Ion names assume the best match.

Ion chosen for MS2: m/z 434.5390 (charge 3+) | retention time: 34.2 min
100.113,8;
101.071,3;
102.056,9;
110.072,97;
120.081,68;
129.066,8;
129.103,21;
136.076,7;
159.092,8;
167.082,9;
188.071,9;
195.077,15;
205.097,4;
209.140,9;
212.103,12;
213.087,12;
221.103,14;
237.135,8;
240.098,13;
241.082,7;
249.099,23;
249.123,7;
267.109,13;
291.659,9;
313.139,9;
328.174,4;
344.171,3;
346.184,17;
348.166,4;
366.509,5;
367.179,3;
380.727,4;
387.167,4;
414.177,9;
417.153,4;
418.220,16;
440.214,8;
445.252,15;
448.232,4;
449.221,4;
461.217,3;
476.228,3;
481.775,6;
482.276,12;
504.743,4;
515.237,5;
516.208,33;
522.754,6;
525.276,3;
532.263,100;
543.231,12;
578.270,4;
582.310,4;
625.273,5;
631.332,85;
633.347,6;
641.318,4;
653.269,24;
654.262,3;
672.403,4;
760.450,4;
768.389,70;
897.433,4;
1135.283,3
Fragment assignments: y1 at 205.097 | y3 at 418.220 | y4 at 532.263 | y5 at 631.332 | y6 at 768.389 | y7 at 897.433 | y7^2 at 449.221 | y8^2 at 522.754 | y2-NH3 at 344.171 | y4-NH3 at 515.237 | y7-H2O^2 at 440.214 | y9-H2O^2 at 578.270 | b2-H2O at 240.098 | b2-NH3 at 241.082 | b3-H2O at 387.167 | b4-H2O at 516.208 | b5-H2O at 653.269 | a1 at 101.071 | HV-CO internal at 209.140 | HV internal at 237.135 | EH-H2O internal at 249.099 | EH internal at 267.109 | NGR internal at 328.174 | FEH internal at 414.177 | E immonium at 102.056 | H immonium at 110.072 | F immonium at 120.081 | W immonium at 159.092
Interpretation: QEFEHVNGRW - 0.99
Modifications: none
Molecular formula: C58H80N18O17
Theoretical neutral mass: 1300.5949 Da
Error: +0.2 ppm
Cleavages seen: 7 of 9
From protein: Chromodomain-helicase-DNA-binding protein 4 (CHD4, Q14839)
Observed mass: 1300.595 Da

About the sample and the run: The material is from Homo sapiens. Experimental condition: material: ovarian tumor tissue; clinical group: high-grade serous ovarian carcinoma; extract: MHC class I immunoprecipitated peptides (W6/32). A protease was not used on the sample before the peptides were measured. The peptides were measured on Q Exactive HF.